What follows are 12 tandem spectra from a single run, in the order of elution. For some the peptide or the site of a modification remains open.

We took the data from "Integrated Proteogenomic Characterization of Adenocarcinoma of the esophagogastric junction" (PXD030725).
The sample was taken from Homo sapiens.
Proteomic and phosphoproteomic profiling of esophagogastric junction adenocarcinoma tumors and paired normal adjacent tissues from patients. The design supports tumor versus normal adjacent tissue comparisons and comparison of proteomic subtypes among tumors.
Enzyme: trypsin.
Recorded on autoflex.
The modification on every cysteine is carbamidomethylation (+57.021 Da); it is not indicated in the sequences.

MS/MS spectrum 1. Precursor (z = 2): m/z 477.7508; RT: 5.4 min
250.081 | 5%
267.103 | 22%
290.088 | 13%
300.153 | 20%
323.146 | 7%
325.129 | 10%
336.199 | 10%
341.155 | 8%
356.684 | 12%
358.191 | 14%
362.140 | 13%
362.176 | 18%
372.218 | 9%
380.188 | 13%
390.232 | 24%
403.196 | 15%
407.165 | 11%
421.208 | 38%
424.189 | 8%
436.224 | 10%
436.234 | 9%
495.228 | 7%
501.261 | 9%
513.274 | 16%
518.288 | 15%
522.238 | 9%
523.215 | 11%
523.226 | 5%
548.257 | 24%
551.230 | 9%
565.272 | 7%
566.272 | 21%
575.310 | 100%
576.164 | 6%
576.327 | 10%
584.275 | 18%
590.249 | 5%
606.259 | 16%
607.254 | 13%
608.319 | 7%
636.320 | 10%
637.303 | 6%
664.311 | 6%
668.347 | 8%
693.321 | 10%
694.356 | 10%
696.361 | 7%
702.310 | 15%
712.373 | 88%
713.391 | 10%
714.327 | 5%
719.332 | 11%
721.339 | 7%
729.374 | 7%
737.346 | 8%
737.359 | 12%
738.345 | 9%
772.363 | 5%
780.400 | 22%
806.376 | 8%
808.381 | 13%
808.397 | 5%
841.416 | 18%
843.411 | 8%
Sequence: LEHGQATAK - 99%
Formula: C40H67N13O14; Matched intensity: 49%; Bond coverage: 8 of 8; Source protein: Epiplakin (EPPK1, P58107); Position in protein: 586-594; Precursor neutral mass: 953.487 Da
Peak identities: y4 = 390.23, y5 = 518.29, y6 = 575.31, y7 = 712.37, y7^2+ = 356.68, y8 = 841.42, y8^2+ = 421.21, b3 = 380.19, b5 = 565.27, b6 = 636.32, b7 = 737.36, b8 = 808.40, y4-H2O = 372.22, y5-NH3 = 501.26, y7-H2O = 694.36, b3-H2O = 362.18, b5-NH3 = 548.26, a8 = 780.40, int(HGQ) = 323.15

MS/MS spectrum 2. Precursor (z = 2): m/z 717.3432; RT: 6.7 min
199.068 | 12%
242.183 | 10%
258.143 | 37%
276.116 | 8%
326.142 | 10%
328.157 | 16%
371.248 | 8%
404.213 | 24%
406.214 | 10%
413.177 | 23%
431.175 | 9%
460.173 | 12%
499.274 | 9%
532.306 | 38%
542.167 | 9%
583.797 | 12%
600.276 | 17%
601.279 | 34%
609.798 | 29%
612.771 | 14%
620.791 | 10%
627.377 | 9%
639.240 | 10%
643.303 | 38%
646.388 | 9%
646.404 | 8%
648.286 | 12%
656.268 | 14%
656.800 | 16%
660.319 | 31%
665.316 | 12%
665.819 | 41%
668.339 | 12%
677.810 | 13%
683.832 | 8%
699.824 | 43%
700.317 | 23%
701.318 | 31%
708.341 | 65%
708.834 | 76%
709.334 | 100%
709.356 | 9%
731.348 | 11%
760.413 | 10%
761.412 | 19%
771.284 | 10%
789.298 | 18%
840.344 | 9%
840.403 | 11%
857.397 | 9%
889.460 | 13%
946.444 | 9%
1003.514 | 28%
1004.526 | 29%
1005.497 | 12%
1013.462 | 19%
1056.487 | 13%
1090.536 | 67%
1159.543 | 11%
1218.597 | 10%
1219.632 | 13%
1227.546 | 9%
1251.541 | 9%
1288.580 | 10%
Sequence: NTQSNEDLKQEK - 99%
Formula: C57H96N18O25; Matched intensity: 56%; Bond coverage: 9 of 11; Source protein: Golgin subfamily A member 2 (GOLGA2, Q08379); Position in protein: 303-314; Precursor neutral mass: 1432.672 Da
Peak identities: y3 = 404.21, y4 = 532.31, y6 = 760.41, y7 = 889.46, y8 = 1003.51, y9 = 1090.54, y10 = 1218.60, y10^2+ = 609.80, y11^2+ = 660.32, b7 = 789.30, y2-H2O = 258.14, y5-H2O = 627.38, y10-NH3^2+ = 601.28, b2-NH3 = 199.07, b3-H2O = 326.14, b4-H2O = 413.18, b6-H2O = 656.27, b7-H2O = 771.28, b9-NH3 = 1013.46, precursor-H2O^2+ = 708.34, precursor-NH3^2+ = 708.83, int(LK) = 242.18, precursor-NH3^2+ isotope = 709.33, y8 isotope = 1004.53

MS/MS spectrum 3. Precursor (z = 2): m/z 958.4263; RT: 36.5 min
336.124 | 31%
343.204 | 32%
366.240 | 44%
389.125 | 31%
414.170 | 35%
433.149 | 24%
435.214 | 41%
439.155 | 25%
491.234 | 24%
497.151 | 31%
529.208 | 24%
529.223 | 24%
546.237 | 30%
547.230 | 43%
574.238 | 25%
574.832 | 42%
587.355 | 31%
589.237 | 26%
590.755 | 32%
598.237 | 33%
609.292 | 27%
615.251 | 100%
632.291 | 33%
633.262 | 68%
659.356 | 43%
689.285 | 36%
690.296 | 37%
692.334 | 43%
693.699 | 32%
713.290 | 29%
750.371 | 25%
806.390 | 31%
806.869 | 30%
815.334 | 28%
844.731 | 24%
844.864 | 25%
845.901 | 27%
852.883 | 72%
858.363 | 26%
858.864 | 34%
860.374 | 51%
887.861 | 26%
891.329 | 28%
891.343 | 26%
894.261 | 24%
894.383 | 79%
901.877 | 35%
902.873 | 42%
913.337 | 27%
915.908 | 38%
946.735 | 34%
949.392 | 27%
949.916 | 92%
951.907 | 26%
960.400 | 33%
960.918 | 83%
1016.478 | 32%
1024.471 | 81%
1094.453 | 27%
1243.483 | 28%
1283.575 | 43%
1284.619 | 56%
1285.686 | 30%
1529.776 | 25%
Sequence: LSCGQSPYTETTTWER - 90%
Formula: C81H122N22O30S; Matched intensity: 23%; Bond coverage: 5 of 15; Source protein: Isoform 2 of Ras GTPase-activating protein nGAP (RASAL2, Q9UJF2-2); Position in protein: 77-92; Precursor neutral mass: 1914.838 Da
Peak identities: y5 = 692.33, y10 = 1283.58, y14^2+ = 858.36, y15^2+ = 901.88, b5 = 546.24, b6 = 633.26, b5-NH3 = 529.21, b6-H2O = 615.25, b7-NH3 = 713.29, precursor-NH3^2+ = 949.92, int(SCGQ) = 433.15, y14^2+ isotope = 858.86

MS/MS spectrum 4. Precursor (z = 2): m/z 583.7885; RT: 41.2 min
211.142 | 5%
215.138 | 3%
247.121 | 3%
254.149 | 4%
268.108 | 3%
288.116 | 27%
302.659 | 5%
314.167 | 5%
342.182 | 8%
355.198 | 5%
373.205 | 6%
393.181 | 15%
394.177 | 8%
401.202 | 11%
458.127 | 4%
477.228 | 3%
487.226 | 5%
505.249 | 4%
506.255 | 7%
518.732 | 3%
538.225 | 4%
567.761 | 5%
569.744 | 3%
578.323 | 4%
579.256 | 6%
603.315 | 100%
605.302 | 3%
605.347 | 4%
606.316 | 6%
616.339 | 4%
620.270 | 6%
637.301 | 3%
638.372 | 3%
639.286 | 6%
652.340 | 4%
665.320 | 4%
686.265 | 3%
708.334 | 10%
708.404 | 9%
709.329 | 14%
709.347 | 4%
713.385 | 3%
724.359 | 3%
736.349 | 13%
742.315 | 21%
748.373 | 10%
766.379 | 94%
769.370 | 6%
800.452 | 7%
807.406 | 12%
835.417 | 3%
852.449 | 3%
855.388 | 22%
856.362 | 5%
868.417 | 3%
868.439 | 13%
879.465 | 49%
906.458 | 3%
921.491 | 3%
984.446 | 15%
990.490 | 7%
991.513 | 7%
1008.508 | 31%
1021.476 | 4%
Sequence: SAEIYPIMDK - 99%
Formula: C52H83N11O17S; Matched intensity: 55%; Bond coverage: 6 of 9; Source protein: Caspase-1 (CASP1, P29466); Position in protein: 149-158; Precursor neutral mass: 1165.562 Da
Peak identities: y3 = 393.18, y4 = 506.26, y5 = 603.32, y6 = 766.38, y7 = 879.47, y8 = 1008.51, b3 = 288.12, b4 = 401.20, y6-H2O = 748.37, y8-H2O = 990.49, a4 = 373.21, int(PI) = 211.14, int(PIM) = 342.18, int(YPIM) = 505.25

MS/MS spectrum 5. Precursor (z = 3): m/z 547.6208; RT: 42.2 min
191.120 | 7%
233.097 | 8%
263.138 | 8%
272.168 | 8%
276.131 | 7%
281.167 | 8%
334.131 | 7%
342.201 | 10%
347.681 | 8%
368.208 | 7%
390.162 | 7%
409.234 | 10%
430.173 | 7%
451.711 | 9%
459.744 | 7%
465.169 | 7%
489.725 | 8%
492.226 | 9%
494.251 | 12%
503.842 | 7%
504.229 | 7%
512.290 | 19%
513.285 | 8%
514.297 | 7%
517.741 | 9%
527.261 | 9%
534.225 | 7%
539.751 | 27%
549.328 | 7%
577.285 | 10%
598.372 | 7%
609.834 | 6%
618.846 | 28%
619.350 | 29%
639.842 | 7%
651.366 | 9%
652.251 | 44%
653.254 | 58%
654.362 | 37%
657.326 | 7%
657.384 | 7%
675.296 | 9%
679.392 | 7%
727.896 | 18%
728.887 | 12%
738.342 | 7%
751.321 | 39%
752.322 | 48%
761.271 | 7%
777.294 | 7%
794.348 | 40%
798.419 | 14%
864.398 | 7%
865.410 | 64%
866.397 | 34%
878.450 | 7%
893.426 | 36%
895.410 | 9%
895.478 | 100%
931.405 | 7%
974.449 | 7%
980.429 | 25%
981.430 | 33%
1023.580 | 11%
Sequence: DAFAGGVKPFELHPR - 99%
Formula: C76H113N21O20; Matched intensity: 29%; Bond coverage: 9 of 14; Source protein: Tectonin beta-propeller repeat-containing protein 2 (TECPR2, O15040); Position in protein: 259-273; Precursor neutral mass: 1639.841 Da
Peak identities: y2 = 272.17, y3 = 409.23, y5 = 651.37, y6 = 798.42, y7 = 895.48, y8 = 1023.58, y8^2+ = 512.29, y11^2+ = 618.85, y12^2+ = 654.36, y13^2+ = 727.90, y7-NH3 = 878.45, y11-H2O^2+ = 609.83, int(FELH) = 527.26, y11^2+ isotope = 619.35
Looks chimeric with: IDLVCDAMR (2+), giving b3 = 342.20, y4 = 492.23, y5 = 652.25, y6 = 751.32

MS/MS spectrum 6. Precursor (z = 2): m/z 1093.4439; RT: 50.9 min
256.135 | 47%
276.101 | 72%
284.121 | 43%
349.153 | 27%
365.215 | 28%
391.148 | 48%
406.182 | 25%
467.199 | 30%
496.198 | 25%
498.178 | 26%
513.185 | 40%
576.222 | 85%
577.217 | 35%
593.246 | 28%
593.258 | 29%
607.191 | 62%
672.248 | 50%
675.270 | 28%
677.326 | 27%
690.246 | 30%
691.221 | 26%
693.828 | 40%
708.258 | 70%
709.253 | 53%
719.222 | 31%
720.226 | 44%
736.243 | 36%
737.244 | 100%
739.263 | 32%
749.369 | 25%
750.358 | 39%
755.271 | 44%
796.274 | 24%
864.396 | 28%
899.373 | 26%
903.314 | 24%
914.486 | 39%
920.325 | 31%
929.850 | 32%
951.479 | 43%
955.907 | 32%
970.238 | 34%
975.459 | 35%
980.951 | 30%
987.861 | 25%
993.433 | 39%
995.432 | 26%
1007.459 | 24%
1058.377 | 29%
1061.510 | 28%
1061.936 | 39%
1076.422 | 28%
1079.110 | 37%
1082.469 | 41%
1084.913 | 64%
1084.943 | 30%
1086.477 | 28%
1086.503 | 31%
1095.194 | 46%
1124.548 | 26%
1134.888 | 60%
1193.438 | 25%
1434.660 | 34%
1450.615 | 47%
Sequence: M(ox)QNWCPSWSEDETLCAR - 99%
Formula: C90H132N26O32S3; Matched intensity: 26%; Bond coverage: 8 of 16; Source protein: Eukaryotic translation initiation factor 2A (EIF2A, Q9BY44); Position in protein: 128-144; Precursor neutral mass: 2184.873 Da
Peak identities: y3 = 406.18, y6 = 749.37, y7 = 864.40, y8 = 993.43, y12 = 1450.62, y15^2+ = 955.91, b2 = 276.10, b4 = 576.22, b5 = 736.24, b7 = 920.33, b9 = 1193.44, b5-NH3 = 719.22, b7-NH3 = 903.31, a5 = 708.26, precursor-NH3^2+ = 1084.91

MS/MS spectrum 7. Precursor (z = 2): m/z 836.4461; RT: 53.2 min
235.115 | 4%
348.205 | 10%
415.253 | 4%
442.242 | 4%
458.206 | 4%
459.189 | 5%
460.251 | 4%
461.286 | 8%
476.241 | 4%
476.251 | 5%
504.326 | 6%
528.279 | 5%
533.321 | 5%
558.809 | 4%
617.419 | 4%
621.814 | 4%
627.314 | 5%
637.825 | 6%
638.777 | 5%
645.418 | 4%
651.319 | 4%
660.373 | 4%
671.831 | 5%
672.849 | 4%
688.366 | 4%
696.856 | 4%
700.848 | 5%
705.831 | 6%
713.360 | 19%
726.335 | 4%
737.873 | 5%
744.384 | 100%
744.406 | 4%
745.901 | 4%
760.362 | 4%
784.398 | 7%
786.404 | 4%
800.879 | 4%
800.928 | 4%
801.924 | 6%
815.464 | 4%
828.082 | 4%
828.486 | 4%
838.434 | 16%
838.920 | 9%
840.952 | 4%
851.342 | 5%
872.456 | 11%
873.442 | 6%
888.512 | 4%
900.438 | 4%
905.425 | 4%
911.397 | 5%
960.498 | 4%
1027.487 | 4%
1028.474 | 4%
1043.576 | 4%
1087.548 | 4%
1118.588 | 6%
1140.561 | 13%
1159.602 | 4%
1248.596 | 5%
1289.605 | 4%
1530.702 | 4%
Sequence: ALPHLIQDAGQFYAK - 99%
Formula: C78H118N20O21; Matched intensity: 41%; Bond coverage: 7 of 14; Source protein: DnaJ homolog subfamily C member 1 (DNAJC1, Q96KC8); Position in protein: 237-251; Precursor neutral mass: 1670.878 Da
Peak identities: y4 = 528.28, y6 = 713.36, y7 = 784.40, y9 = 1027.49, y10 = 1140.56, y13^2+ = 744.38, y14^2+ = 800.93, b6 = 645.42, b12-NH3^2+ = 637.83, int(LPH) = 348.21, int(LPHL) = 461.29

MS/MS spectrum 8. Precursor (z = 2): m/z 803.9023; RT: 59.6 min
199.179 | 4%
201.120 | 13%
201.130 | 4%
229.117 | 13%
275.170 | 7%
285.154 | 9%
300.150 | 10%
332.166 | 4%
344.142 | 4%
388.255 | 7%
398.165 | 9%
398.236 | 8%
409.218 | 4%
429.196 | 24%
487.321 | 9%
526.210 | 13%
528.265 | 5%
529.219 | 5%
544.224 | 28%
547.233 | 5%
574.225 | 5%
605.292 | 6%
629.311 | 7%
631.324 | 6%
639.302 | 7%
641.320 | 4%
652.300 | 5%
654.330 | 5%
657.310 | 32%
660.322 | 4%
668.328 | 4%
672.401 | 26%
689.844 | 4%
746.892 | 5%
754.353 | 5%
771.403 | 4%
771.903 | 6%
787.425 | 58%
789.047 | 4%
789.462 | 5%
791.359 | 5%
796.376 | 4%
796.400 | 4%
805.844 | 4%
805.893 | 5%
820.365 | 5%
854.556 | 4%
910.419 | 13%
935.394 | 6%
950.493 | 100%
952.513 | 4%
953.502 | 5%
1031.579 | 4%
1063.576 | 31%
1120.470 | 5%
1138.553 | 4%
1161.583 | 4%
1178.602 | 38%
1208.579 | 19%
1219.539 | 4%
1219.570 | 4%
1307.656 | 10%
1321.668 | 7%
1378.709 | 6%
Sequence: DLAEDLYDGQVLQK - 99%
Formula: C70H111N17O26; Matched intensity: 71%; Bond coverage: 10 of 13; Source protein: Alpha-parvin (PARVA, Q9NVD7); Position in protein: 118-131; Precursor neutral mass: 1605.790 Da
Peak identities: y2 = 275.17, y3 = 388.26, y4 = 487.32, y6 = 672.40, y7 = 787.43, y8 = 950.49, y9 = 1063.58, y10 = 1178.60, y11 = 1307.66, y11^2+ = 654.33, y12^2+ = 689.84, b2 = 229.12, b3 = 300.15, b4 = 429.20, b5 = 544.22, b6 = 657.31, b7 = 820.37, b8 = 935.39, b10 = 1120.47, b11 = 1219.54, y10-NH3 = 1161.58, b5-H2O = 526.21, b6-H2O = 639.30, a2 = 201.12, a6 = 629.31, int(GQV) = 285.15, int(GQVL) = 398.24

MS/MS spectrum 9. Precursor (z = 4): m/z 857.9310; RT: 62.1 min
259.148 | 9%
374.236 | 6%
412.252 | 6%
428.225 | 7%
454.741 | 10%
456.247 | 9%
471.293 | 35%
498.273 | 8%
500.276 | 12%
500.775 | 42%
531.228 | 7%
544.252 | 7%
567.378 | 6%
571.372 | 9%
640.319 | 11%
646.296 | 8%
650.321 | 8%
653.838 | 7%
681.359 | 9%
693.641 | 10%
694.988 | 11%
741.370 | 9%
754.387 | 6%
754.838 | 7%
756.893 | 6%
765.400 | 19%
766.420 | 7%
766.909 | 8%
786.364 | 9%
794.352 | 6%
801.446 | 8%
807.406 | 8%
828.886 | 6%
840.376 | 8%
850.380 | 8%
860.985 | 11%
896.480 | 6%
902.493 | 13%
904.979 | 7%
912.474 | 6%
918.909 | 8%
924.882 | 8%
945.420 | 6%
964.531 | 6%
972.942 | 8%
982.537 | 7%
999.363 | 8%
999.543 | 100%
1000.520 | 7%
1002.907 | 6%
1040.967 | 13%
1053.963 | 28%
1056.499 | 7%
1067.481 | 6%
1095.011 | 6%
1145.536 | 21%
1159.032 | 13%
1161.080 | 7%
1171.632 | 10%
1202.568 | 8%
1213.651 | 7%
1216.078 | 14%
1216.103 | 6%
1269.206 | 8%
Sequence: LENVLFGPHDCSHAPPDGYPIIPTSGSVPVQK - 90%
Formula: C154H234N40O47S; Matched intensity: 34%; Bond coverage: 8 of 31; Source protein: Exosome complex component 10 (EXOSC10, Q01780); Position in protein: 602-633; Precursor neutral mass: 3427.695 Da
Peak identities: y3 = 374.24, y4 = 471.29, y8 = 801.45, y9 = 902.49, y10 = 999.54, y10^2+ = 500.28, b4 = 456.25, b19^2+ = 1053.96, b21^2+ = 1159.03, y10-NH3 = 982.54, y23-H2O^2+ = 1202.57, b15-H2O^2+ = 828.89

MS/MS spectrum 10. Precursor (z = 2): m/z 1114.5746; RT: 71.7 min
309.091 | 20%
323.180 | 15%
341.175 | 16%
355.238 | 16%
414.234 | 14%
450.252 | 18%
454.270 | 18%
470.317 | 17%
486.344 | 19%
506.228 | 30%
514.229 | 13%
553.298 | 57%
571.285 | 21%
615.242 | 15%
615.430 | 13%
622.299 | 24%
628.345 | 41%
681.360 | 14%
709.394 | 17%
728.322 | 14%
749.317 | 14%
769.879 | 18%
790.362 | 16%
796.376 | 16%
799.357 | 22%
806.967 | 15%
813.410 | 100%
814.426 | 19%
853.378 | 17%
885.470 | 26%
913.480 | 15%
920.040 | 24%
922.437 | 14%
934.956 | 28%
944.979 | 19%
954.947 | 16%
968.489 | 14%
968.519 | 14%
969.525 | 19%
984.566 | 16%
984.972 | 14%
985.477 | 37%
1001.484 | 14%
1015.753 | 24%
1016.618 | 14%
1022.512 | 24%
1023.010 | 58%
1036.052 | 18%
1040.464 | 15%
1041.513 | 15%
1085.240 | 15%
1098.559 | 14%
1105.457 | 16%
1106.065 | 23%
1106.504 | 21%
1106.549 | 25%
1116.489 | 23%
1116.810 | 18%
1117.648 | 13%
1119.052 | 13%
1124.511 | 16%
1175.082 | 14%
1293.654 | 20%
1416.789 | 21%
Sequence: ALHQGDSLECTAMTVQILLK - 75%
Precursor neutral mass: 2227.135 Da
Peak identities: y9 = 1016.62, y10 = 1117.65, y18^2+ = 1022.51, b4 = 450.25, b6 = 622.30, b18^2+ = 984.97, b19^2+ = 1041.51, y17-H2O^2+ = 944.98, b14-H2O^2+ = 749.32, b15-NH3^2+ = 799.36, precursor-NH3^2+ = 1106.07

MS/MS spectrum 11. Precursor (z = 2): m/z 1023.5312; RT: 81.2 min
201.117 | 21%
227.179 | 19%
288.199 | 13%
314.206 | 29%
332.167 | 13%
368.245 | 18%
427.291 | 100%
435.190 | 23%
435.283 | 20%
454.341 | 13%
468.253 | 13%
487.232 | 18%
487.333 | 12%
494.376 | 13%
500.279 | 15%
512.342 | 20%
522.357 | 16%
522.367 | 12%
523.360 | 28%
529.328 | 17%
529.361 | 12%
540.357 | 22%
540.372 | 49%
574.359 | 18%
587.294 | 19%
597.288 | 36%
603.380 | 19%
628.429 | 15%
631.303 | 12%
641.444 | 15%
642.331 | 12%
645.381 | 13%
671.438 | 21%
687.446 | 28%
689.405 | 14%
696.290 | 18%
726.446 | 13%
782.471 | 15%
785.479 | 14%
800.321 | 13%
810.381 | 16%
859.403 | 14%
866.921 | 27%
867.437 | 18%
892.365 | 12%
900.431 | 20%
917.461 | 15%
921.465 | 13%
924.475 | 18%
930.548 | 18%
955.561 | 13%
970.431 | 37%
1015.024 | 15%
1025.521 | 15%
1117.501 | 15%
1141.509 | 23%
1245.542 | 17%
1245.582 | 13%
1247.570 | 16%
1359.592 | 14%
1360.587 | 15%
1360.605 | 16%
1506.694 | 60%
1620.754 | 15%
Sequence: SLLLLFGGQFASSQETYGK - 99%
Formula: C94H144N22O29; Matched intensity: 40%; Bond coverage: 9 of 18; Source protein: tRNA (guanine(10)-N(2))-methyltransferase TRMT11 (TRMT11, Q7Z4G4); Position in protein: 28-46; Precursor neutral mass: 2045.048 Da
Peak identities: y4 = 468.25, y5 = 597.29, y9 = 970.43, y10 = 1117.50, y11 = 1245.58, y13 = 1359.59, y14 = 1506.69, y15^2+ = 810.38, y16^2+ = 866.92, b3 = 314.21, b4 = 427.29, b5 = 540.37, b6 = 687.45, b5-H2O = 522.37, b7-H2O = 726.45, precursor-NH3^2+ = 1015.02, y13 isotope = 1360.59, y13 isotope = 1360.61

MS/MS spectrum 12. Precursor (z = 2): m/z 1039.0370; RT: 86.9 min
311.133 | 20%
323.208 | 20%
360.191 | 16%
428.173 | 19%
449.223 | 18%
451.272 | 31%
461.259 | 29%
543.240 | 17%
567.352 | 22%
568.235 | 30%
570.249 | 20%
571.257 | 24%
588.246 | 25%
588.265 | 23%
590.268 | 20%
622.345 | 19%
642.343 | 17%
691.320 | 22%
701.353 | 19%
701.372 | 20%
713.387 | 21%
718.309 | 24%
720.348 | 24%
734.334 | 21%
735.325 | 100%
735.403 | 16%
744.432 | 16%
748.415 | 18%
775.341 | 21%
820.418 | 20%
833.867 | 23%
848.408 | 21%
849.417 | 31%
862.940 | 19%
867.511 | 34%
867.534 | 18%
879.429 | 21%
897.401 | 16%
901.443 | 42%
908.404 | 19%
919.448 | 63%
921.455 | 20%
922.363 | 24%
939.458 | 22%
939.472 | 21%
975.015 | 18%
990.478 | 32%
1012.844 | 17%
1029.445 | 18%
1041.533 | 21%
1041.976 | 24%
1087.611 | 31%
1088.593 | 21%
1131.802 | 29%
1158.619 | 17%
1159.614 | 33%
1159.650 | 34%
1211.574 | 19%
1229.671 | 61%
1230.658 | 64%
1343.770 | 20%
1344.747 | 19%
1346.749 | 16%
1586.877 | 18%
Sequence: GATSAEAFLAAGYGVLFLYR - 90%
Formula: C98H145N23O27; Matched intensity: 32%; Bond coverage: 8 of 19; Source protein: Phosphopantothenate--cysteine ligase (PPCS, Q9HAB8); Position in protein: 66-85; Precursor neutral mass: 2076.059 Da
Peak identities: y3 = 451.27, y7 = 867.51, y9 = 1087.61, y10 = 1158.62, y11 = 1229.67, y18^2+ = 975.02, b7 = 588.27, b8 = 735.33, b9 = 848.41, b10 = 919.45, b11 = 990.48, b7-H2O = 570.25, b10-H2O = 901.44, a9 = 820.42